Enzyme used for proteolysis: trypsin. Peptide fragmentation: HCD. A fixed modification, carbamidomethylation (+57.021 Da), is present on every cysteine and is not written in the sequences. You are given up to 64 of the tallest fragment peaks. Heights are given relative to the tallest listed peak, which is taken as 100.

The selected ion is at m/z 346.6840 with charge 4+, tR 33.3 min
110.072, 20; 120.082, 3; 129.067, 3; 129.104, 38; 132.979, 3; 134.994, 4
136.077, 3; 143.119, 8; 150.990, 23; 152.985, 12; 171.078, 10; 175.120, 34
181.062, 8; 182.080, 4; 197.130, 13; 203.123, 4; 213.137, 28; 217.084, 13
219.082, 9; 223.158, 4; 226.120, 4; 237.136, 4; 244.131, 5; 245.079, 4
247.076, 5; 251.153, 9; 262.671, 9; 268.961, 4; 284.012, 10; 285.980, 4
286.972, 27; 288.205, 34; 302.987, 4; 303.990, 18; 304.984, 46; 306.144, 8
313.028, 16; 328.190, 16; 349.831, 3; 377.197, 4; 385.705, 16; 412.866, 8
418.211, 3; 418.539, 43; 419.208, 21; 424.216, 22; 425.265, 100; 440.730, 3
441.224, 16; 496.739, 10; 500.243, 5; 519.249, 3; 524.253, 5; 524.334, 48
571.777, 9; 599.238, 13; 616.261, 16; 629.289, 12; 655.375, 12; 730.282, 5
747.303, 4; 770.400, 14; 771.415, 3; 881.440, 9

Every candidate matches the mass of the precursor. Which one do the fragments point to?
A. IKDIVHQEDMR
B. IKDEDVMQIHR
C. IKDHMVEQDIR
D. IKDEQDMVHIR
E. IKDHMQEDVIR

Best fit: D

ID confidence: 0.99
Peak identities:
425.265,y3
524.334,y4
175.120,y1
288.205,y2
213.137,y3(2+)
424.216,y10(3+)
110.072,imm(H)
385.705,y6(2+)
441.224,y7-NH3(2+)
328.190,y5(2+)
770.400,y6
217.084,internal DE-CO
655.375,y5
219.082,internal DM-CO
571.777,y9(2+)
262.671,y4(2+)
251.153,internal HI
881.440,y7-NH3
247.076,internal DM
244.131,internal KD
237.136,internal VH
245.079,internal DE
223.158,internal HI-CO
440.730,y7-H2O(2+)